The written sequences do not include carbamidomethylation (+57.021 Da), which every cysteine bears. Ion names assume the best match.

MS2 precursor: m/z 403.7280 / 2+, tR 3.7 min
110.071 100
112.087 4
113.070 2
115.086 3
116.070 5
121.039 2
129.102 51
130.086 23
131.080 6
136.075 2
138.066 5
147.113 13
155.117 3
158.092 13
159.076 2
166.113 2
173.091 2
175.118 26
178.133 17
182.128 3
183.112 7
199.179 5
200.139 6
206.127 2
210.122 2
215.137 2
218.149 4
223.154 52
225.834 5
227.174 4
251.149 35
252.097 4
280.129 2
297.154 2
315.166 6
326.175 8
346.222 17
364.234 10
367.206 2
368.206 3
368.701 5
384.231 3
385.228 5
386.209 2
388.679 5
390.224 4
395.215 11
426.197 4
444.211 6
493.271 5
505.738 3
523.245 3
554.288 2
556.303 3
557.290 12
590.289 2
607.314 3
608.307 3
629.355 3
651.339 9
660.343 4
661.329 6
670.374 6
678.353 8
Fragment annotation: no assignments
Rank 1: none found
Neutral mass: 805.441 Da

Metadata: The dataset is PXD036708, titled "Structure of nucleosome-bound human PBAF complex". Species of origin: Homo sapiens. Sample details: strain: Expi293F; material: purified recombinant PBAF complex bound to acetylated nucleosome; treatment: DSS cross-linking with ADP-BeF3. The enzyme used for digestion was trypsin. These are HCD spectra acquired on Q Exactive.